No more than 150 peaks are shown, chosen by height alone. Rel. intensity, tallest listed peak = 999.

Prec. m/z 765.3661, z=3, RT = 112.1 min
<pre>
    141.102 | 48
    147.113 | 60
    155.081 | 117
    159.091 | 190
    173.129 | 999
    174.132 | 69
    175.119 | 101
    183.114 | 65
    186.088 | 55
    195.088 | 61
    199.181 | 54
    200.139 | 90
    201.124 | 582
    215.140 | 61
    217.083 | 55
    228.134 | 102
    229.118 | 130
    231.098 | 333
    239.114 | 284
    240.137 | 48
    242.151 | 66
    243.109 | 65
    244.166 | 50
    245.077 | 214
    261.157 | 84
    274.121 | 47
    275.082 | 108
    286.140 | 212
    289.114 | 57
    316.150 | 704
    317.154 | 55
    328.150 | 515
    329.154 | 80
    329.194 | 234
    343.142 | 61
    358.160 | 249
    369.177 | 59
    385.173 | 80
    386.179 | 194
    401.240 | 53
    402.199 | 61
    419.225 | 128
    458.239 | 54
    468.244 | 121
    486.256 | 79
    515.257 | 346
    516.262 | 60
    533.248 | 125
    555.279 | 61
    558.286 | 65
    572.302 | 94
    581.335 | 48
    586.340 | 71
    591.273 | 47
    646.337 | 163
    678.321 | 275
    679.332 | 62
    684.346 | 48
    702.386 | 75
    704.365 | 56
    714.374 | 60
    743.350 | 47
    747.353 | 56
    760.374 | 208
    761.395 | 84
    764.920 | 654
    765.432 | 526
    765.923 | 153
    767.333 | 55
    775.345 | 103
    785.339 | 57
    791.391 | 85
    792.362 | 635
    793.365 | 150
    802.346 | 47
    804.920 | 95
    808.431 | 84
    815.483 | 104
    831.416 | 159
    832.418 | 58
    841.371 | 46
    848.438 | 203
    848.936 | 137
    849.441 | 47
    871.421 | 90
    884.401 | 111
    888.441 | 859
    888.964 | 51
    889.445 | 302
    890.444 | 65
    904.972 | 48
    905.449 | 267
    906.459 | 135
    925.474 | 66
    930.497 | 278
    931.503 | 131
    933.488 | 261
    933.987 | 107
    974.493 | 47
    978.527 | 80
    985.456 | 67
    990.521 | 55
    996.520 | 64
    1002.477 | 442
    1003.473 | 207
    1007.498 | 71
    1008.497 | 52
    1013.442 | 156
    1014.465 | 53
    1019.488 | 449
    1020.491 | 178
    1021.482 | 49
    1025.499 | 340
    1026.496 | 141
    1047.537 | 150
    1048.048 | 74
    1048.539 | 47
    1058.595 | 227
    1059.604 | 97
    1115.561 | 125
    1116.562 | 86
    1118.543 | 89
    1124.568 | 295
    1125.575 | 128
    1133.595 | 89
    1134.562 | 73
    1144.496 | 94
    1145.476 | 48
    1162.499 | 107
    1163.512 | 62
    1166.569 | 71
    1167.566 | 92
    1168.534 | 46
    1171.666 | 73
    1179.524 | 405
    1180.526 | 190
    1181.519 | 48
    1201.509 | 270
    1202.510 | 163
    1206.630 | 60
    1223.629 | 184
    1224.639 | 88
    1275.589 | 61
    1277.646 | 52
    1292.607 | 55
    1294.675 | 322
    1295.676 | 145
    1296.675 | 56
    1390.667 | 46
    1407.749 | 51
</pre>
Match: THFFLNAGNLC(+57.02)NLNYGEGPR, probability 0.99
PTMs: carbamidomethylation on C11 | Calculated monoisotopic mass: 2293.0698 Da | Matched intensity: 34% | Species: Rattus norvegicus | Measured neutral mass: 2293.076 Da | Stretches of unproven order: T1-H2, G18-P19
Peak annotations: y1 175.119, b2 239.114, internal NAG 243.109, y3 329.194, b3 386.179, y4 458.239, y5 515.257, y5 isotope 516.262, b4 533.248, b10++ 558.286, b5 646.337, y6 678.321, b6-NH3 743.350, b6 760.374, y7-NH3 775.345, y7 792.362, y7 isotope 793.365, b7 831.416, b7 isotope 832.418, b8-NH3 871.421, b8 888.441, b8 isotope 889.445, b8 2nd isotope 890.444, y8 905.449, y8 isotope 906.459, b9-NH3 985.456, b9 1002.477, b9 isotope 1003.473, y9 1019.488, y9 isotope 1020.491, b10 1115.561, b10 isotope 1116.562, y10-NH3 1162.499, y10 1179.524, y10 isotope 1180.526, y10 2nd isotope 1181.519, b11 1275.589, y11 1292.607
Further peaks fit a co-eluting peptide: TVDLGLSSNIAVVHPSLGDSANK (3+, m/z 765.41): y1 147.113, b2 201.124, y2 261.157, b3 316.150, y4 419.225, b5 486.256, y6 591.273, y8 791.391, y10 1025.499, y11 1124.568, y13 1294.675

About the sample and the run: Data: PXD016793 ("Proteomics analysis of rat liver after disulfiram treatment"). Organism of origin: Rattus norvegicus. The proteins had been digested by trypsin. Instrument used: Q Exactive. Fragmentation used: HCD.